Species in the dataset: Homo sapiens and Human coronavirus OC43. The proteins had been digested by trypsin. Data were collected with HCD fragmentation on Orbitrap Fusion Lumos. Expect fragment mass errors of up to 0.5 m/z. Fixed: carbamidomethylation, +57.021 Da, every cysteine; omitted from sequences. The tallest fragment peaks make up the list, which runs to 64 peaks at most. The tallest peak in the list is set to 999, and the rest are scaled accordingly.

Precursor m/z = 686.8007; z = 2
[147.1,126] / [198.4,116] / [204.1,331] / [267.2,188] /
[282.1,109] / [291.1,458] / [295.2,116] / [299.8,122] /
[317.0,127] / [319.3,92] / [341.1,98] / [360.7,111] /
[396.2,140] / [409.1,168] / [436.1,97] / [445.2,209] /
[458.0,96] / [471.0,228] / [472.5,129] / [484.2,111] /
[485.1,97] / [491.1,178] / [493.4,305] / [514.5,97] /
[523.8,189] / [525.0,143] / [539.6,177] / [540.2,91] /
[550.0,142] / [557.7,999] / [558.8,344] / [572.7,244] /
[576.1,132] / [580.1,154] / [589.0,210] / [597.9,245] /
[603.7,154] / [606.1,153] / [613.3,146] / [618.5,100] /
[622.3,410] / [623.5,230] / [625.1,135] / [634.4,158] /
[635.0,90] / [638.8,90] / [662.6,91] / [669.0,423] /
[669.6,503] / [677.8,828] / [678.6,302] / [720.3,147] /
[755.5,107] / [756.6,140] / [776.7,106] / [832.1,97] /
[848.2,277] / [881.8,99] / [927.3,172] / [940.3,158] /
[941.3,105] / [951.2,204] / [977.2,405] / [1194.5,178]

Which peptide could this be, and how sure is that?
EEHEQNDSISGK
Probability: 0.99

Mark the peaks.
y1 147.1 | y2 204.1 | y3 291.1 | y7^2 360.7 | b3 396.2 | y5 491.1 | y10^2 557.7 | y6 606.1 | y11^2 622.3 | a5 625.1 | b5-18 635.0 | prec-18^2 677.8 | y7 720.3 | y8 848.2 | b8-18 951.2 | y9 977.2

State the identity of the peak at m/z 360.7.
Ion y7^2 is the peak at m/z 360.7: the last 7 residues (NDSISGK), charge 2+.